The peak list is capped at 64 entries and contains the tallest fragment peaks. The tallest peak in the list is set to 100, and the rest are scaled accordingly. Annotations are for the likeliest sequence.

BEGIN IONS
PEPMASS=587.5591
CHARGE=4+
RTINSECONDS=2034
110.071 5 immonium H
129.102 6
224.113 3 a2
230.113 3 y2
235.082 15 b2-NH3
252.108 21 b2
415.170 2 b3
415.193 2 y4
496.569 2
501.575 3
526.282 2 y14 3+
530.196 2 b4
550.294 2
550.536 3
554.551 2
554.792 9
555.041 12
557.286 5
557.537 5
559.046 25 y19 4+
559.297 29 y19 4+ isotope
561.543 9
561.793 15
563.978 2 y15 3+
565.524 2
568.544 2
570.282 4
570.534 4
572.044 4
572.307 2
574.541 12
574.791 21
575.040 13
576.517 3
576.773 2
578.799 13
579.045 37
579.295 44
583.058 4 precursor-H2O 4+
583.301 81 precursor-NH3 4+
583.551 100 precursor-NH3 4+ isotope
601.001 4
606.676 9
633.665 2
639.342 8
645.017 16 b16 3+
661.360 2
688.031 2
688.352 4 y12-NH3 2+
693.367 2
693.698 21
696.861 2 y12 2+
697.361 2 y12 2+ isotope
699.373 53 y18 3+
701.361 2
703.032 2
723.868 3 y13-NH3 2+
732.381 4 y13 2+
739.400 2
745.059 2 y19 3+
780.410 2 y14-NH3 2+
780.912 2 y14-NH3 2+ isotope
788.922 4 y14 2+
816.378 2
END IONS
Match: NHYDKILAHSRIRGRDQGPN, probability 0.99
Modifications: none
Elemental formula: C99H159N37O30
Theoretical neutral mass: 2346.2054 Da
Share of listed intensity explained: 57%
Cleavages seen: 10 of 19
Organism: Homo sapiens
Observed mass: 2346.207 Da

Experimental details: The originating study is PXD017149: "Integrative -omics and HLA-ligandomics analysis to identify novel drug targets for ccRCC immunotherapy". The sample is from Homo sapiens. Experimental condition: material: tumor tissue; clinical group: clear cell renal cell carcinoma; extract: HLA class II peptides (Tü39 and L243 immunoprecipitation). Measurement was carried out with no protease digestion. For these measurements the instrument was LTQ Orbitrap and fragmentation was done by HCD.